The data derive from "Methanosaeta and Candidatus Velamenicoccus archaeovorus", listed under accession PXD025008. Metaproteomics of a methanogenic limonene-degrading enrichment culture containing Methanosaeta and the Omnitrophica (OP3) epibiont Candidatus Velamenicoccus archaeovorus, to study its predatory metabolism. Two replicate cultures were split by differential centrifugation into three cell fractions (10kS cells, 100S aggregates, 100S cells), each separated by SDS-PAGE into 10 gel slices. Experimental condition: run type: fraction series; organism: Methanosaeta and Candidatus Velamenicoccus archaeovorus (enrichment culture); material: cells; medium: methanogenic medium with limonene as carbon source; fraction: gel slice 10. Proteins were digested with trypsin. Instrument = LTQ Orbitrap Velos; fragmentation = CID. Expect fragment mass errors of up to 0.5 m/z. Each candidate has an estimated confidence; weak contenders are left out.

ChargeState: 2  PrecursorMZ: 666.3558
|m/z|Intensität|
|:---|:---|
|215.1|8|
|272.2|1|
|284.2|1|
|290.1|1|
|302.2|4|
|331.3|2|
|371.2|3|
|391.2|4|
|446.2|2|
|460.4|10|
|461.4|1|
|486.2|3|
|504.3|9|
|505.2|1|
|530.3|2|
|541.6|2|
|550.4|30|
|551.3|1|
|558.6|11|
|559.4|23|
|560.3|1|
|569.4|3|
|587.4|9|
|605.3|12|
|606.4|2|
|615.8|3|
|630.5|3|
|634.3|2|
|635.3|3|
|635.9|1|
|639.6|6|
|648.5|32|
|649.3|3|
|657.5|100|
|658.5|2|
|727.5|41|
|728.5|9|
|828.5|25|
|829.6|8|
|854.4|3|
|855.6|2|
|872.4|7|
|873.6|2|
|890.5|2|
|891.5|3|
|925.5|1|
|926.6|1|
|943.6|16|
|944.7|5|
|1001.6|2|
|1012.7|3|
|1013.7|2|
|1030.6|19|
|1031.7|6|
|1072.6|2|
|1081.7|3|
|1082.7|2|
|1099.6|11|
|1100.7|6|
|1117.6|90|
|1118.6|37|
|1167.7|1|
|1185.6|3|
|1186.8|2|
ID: TLSSDTPAVEALK
Posterior probability: 0.99
Modified residues: none; Molecular formula: C57H98N14O22; Theoretical neutral mass: 1330.6980 Da; Cleavages seen: 11 of 12
Assigned peaks: y3+ 331.3, y4+ 460.4, y5+ 559.4, y6+ 630.5, y7+ 727.5, y8+ 828.5, y9+ 943.6, y10+ 1030.6, y11+ 1117.6, y12++ 615.8, b2+ 215.1, b3+ 302.2, b5+ 504.3, b6+ 605.3, b9+ 872.4, b10+ 1001.6, b12+ 1185.6, y10-H2O+ 1012.7, y11-H2O+ 1099.6, y11-H2O++ 550.4, b4-H2O+ 371.2, b5-H2O+ 486.2, b6-H2O+ 587.4, b9-H2O+ 854.4, precursor-H2O++ 657.5, y4+ isotope 461.4, b5+ isotope 505.2, y5+ isotope 560.3, b6+ isotope 606.4, y7+ isotope 728.5, y8+ isotope 829.6, b9-H2O+ isotope 855.6, b9+ isotope 873.6, y9+ isotope 944.7, y10-H2O+ isotope 1013.7, y10+ isotope 1031.7, y11-H2O+ isotope 1100.7, y11+ isotope 1118.6, b12+ isotope 1186.8